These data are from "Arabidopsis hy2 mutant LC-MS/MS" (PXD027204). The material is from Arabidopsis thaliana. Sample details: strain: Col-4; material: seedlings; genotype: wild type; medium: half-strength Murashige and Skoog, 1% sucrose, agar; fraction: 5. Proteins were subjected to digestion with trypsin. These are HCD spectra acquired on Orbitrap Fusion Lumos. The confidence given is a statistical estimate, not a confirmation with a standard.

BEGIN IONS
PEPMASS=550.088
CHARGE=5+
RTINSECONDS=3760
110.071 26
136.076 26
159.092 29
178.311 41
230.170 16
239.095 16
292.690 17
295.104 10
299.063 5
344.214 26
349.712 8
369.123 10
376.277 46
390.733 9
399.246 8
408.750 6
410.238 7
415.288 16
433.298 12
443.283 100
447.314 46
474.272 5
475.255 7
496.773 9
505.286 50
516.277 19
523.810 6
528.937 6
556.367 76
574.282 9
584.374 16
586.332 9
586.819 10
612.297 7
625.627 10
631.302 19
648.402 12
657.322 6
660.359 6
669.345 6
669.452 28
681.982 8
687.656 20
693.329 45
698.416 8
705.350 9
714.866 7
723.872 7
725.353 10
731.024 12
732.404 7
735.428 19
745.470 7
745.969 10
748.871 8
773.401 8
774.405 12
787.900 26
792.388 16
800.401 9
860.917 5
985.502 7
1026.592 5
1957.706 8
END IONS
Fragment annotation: none
What it could be: no peptide assigned